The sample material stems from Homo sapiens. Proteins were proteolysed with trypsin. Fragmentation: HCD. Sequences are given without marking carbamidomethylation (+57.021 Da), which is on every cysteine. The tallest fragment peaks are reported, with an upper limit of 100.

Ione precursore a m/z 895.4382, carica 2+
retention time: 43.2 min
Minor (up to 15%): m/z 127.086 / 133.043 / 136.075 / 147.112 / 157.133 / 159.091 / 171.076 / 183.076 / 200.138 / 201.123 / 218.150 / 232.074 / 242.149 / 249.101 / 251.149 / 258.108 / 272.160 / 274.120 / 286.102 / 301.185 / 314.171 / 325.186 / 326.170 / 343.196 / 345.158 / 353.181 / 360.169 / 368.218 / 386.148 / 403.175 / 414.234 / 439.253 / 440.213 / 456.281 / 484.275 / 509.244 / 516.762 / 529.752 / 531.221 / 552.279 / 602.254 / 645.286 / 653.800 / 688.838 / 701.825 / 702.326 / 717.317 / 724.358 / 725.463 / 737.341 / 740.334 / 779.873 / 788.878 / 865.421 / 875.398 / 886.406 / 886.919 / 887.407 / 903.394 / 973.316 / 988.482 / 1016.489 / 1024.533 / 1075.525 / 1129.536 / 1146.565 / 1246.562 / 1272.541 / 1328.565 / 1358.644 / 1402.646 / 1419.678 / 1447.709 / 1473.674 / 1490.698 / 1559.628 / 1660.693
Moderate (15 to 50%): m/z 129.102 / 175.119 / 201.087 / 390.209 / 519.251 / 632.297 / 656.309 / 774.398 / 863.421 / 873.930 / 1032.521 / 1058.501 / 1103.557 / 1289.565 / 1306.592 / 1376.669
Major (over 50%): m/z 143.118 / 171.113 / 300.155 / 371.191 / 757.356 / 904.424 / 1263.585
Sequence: (carb)-GLEAICAKFTHESQR
Assignment confidence: medium
Runners-up: GLEAICAK(carb)FTHESQR - very low
Taxon: Homo sapiens
Observed mass: 1788.862 Da
Annotated peaks for the first candidate: 133.043 [imm C(cam)] | 175.119 [y(1)] | 314.171 [int(LEA)] | 345.158 [int(AIC)] | 360.169 [int(CAK)] | 390.209 [y(3)] | 516.762 [y(8)++] | 519.251 [y(4)] | 552.279 [y(9)++] | 632.297 [y(10)++] | 656.309 [y(5)] | 688.838 [y(11)++] | 724.358 [y(12)++] | 740.334 [b(7)-H2O] | 757.356 [y(6)] | 779.873 [y(13)-H2O++] | 788.878 [y(13)++] | 886.406 [y(7)-H2O] | 886.919 [parent-NH3++] | 904.424 [y(7)] | 1016.489 [b(9)-NH3] | 1032.521 [y(8)] | 1103.557 [y(9)] | 1246.562 [y(10)-NH3] | 1263.585 [y(10)] | 1376.669 [y(11)] | 1447.709 [y(12)]